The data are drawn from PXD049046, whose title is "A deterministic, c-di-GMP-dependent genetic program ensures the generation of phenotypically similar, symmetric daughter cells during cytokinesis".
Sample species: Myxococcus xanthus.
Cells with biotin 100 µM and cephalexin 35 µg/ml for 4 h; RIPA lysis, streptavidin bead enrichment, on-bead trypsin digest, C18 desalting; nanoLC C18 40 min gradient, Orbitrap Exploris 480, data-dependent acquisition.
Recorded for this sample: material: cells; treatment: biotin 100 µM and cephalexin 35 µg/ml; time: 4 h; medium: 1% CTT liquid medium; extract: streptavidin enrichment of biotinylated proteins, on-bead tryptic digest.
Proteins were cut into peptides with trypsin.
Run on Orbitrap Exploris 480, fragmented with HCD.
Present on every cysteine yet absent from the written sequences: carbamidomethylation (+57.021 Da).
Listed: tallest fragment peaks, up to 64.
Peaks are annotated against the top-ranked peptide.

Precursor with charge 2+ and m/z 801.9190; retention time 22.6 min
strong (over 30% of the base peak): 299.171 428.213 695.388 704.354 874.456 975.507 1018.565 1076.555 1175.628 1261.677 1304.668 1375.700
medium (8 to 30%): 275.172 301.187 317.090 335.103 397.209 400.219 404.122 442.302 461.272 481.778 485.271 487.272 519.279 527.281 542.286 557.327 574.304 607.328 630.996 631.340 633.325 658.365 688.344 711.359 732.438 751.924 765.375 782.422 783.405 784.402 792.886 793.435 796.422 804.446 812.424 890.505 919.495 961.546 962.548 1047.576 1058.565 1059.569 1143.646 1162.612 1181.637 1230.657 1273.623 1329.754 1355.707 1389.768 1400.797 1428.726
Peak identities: {"519.279": "y5", "633.325": "y6", "704.354": "y7", "874.456": "y9", "975.507": "y10", "1076.555": "y11", "1175.628": "y12", "1304.668": "y13", "1375.700": "y14", "299.171": "b3", "428.213": "b4", "527.281": "b5", "711.359": "b7-H2O", "400.219": "a4"}
Rank 1: NIAEVTTAVANGDLSK
How sure: 0.99
Theoretical neutral mass: 1601.8261 Da
Bond coverage: 9 of 15
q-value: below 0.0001
Observed mass: 1601.823 Da
Residues whose order the peaks leave open: N1-I2, A8-V9, G12-K16